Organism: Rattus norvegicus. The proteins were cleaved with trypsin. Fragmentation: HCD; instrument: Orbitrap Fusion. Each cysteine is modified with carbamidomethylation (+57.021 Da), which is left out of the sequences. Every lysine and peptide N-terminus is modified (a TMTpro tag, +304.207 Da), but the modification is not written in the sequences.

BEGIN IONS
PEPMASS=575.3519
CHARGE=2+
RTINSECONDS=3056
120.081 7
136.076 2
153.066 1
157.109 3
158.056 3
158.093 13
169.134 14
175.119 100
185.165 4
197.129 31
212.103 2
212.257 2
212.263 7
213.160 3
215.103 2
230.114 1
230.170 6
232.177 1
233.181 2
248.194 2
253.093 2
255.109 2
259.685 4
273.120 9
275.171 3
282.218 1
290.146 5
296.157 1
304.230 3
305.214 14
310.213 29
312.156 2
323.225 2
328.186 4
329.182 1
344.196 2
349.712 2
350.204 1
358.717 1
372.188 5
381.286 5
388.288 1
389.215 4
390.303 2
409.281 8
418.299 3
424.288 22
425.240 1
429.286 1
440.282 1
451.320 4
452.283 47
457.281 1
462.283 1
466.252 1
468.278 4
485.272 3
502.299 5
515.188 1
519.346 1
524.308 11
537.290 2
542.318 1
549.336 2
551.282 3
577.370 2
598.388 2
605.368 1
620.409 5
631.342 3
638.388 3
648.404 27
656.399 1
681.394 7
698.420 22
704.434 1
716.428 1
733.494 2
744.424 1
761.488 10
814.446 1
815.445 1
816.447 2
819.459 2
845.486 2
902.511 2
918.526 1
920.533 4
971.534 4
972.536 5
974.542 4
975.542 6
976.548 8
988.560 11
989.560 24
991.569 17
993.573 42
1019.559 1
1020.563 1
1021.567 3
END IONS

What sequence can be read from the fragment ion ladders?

Precursor m/z = 575.3519, charge = 2+, neutral mass = 1148.689 Da.

The y-ion series, read from the C-terminus, with a start of 19.018 (water plus a proton):
y1 175.119: +156.101 = R
y2 290.146: +115.027 = D
y3 389.215: +99.069 = V
y4 502.299: +113.084 = L/I
y6 698.420: +196.121 = maybe P + V; order not shown
From the final y ion to the full peptide (MH+): 451.28 = F with the terminal +304.21

b-ion series, N-terminus onward, starting at 1.007 (a proton):
b1 452.283: +451.276 = F with the terminal +304.21
b2 549.336: +97.053 = P
b3 648.404: +99.068 = V
b4 761.488: +113.084 = L/I
From the end of the b ladder to the whole peptide (MH+, less water): 370.20 = residues left unassigned

Peptide match FPVIVDR; calc. mass 1148.688 Da. Telling L from I takes more than these masses.

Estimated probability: 99%
Ion assignments: 175.119 y1 | 290.146 y2 | 389.215 y3 | 502.299 y4 | 698.420 y6 | 349.712 y6++ | 452.283 b1 | 549.336 b2 | 648.404 b3 | 761.488 b4 | 157.109 y1-H2O | 158.093 y1-NH3 | 273.120 y2-NH3 | 372.188 y3-NH3 | 485.272 y4-NH3 | 681.394 y6-NH3 | 424.288 a1 | 620.409 a3 | 733.494 a4 | 169.134 int. PV-CO | 185.165 int. VI-CO | 197.129 int. PV | 213.160 int. VI | 215.103 int. VD | 310.213 int. PVI | 328.186 int. IVD | 409.281 int. PVIV | 524.308 int. PVIVD | 120.081 imm. F | 305.214 tag ion